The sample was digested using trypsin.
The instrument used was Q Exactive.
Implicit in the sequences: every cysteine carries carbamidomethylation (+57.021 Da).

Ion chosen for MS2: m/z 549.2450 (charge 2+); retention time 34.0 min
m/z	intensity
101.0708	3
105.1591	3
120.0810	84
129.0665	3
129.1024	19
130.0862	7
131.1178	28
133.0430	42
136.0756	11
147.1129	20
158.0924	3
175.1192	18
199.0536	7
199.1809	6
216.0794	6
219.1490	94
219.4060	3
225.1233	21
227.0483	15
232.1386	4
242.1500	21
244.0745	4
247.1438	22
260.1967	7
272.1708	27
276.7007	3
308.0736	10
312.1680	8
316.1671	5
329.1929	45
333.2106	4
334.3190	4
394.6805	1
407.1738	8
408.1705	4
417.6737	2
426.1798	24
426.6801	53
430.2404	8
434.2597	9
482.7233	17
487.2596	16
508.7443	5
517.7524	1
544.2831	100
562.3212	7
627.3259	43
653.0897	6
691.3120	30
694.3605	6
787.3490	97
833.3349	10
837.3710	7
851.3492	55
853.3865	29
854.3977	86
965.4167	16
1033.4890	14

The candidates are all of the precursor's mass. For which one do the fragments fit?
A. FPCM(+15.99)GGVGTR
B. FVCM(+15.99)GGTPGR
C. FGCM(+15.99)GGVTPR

B, i.e. FVCM(+15.99)GGTPGR. How many b and y ions match? 1 for A, 11 for B and 2 for C.

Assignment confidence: high, 99%
Interpreted peaks:
* 175.1192 = y1
* 232.1386 = y2
* 329.1929 = y3
* 430.2404 = y4
* 487.2596 = y5
* 544.2831 = y6
* 691.3120 = y7
* 851.3492 = y8
* 426.1798 = y8^2+
* 247.1438 = b2
* 407.1738 = b3
* 158.0924 = y1-NH3
* 312.1680 = y3-NH3
* 787.3490 = y8-CH4SO
* 833.3349 = y8-H2O
* 219.1490 = a2
* 308.0736 = internal CM(+15.99)
* 120.0810 = immonium F
* 133.0430 = immonium C(cam)
Likely co-fragmented peptide: IQCMQTSVK/2 at m/z 547.77, with y1 147.1129, b2 242.1500, y3 333.2106, y4 434.2597, y5 562.3212, y7 853.3865